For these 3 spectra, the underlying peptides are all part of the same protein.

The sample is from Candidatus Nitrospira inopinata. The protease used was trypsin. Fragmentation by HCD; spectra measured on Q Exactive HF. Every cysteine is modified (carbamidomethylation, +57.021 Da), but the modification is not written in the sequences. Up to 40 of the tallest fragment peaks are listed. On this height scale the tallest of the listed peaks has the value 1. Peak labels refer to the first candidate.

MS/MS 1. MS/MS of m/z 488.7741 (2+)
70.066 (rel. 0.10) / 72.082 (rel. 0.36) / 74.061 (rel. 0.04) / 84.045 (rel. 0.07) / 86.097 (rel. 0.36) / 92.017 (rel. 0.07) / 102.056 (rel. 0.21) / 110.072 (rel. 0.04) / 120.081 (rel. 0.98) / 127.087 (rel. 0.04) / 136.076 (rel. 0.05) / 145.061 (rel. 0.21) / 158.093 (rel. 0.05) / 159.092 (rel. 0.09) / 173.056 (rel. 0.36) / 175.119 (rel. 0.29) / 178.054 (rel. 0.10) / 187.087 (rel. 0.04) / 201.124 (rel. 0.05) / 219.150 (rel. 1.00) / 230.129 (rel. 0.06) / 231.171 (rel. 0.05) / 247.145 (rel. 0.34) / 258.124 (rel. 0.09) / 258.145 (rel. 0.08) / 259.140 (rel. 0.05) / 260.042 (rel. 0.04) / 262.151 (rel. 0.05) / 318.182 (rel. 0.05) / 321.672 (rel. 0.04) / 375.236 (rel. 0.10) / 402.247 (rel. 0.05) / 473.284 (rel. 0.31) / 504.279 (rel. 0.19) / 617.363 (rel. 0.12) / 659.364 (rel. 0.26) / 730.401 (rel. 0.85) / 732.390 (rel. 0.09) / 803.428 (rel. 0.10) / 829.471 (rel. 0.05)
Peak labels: 175.119 y1 +R, 402.247 y3 +QV, 473.284 y4 +A, 659.364 y5 +W, 730.401 y6 +A, 829.471 y7 +V, 247.145 b2 +FV, 318.182 b3 +A, 158.093 y1-NH3, 321.672 y5-NH3 2+, 219.150 a2, 230.129 int. AW-CO, 258.124 int. AW, 72.082 immonium V, 84.045 immonium Q-NH3, 120.081 immonium F, 159.092 immonium W
Interpretation: FVAWAQVR (0.99)

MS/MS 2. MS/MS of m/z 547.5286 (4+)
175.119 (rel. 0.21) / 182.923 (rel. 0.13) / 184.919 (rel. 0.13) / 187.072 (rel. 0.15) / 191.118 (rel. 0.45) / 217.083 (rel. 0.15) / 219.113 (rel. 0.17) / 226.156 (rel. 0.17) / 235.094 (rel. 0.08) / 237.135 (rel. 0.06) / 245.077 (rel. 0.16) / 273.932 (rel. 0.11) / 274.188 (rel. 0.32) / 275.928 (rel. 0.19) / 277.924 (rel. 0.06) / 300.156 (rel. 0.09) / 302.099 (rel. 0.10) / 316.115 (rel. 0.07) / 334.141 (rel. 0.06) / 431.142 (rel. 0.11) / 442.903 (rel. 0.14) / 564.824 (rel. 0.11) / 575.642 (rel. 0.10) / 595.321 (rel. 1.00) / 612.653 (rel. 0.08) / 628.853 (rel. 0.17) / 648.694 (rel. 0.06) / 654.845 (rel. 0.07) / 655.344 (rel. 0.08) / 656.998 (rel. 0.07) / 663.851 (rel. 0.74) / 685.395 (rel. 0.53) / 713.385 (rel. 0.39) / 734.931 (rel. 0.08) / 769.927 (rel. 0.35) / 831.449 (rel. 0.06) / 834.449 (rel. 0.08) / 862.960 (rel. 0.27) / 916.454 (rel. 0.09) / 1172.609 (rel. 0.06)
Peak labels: 175.119 y1 +R, 274.188 y2 +V, 595.321 y10 2+, 663.851 y11 2+ +H, 442.903 y11 3+, 713.385 y12 2+ +V, 769.927 y13 2+ +L, 834.449 y14 2+ +E, 862.960 y15 2+ +G, 575.642 y15 3+, 656.998 y17 3+ +DE, 219.113 b2 +FA, 334.141 b3 +D, 1172.609 y10-NH3, 654.845 y11-H2O 2+, 655.344 y11-NH3 2+, 191.118 a2, 187.072 int. AD, 217.083 int. DE-CO, 237.135 int. VH, 245.077 int. DE, 300.156 int. GEL, 302.099 int. DEG, 316.115 int. ADE, 431.142 int. DEGE
Interpretation: FADEGELVHPLSGERFEVR (0.99)

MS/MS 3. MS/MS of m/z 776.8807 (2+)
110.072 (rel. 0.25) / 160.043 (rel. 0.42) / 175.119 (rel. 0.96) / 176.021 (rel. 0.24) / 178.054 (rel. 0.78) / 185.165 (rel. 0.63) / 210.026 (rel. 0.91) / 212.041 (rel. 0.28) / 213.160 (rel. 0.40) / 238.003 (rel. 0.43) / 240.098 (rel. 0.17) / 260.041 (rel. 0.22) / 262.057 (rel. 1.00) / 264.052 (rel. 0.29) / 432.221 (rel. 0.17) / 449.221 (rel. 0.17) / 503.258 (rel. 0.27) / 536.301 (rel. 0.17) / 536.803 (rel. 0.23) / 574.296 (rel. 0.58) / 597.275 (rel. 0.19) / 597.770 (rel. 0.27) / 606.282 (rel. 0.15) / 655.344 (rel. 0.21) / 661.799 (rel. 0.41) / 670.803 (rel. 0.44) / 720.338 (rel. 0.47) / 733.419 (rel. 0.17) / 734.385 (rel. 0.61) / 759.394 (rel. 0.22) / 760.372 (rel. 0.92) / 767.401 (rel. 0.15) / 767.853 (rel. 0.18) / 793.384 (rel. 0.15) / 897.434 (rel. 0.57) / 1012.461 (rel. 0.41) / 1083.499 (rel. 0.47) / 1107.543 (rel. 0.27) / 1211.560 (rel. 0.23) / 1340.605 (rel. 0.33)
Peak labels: 175.119 y1 +R, 432.221 y4 +AAD, 503.258 y5 +A, 574.296 y6 +A, 760.372 y7 +W, 897.434 y8 +H, 449.221 y8 2+, 1012.461 y9 +D, 1083.499 y10 +A, 1211.560 y11 +Q, 606.282 y11 2+, 1340.605 y12 +E, 670.803 y12 2+, 720.338 y13 2+ +V, 213.160 b2 +IV, 793.384 b7, 597.275 y11-H2O 2+, 597.770 y11-NH3 2+, 661.799 y12-H2O 2+, 185.165 a2, 110.072 immonium H
Interpretation: IVEQADHWAAAADR (0.99)

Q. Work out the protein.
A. CRISPR-associated protein (NITINOP_1045, A0A0S4KUF1).

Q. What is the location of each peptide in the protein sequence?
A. IVEQADHWAAAADR (71-84), FVAWAQVR (95-102), FADEGELVHPLSGERFEVR (103-121).

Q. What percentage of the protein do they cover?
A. Residues covered: 41; residues in the protein: 982; coverage: 4%.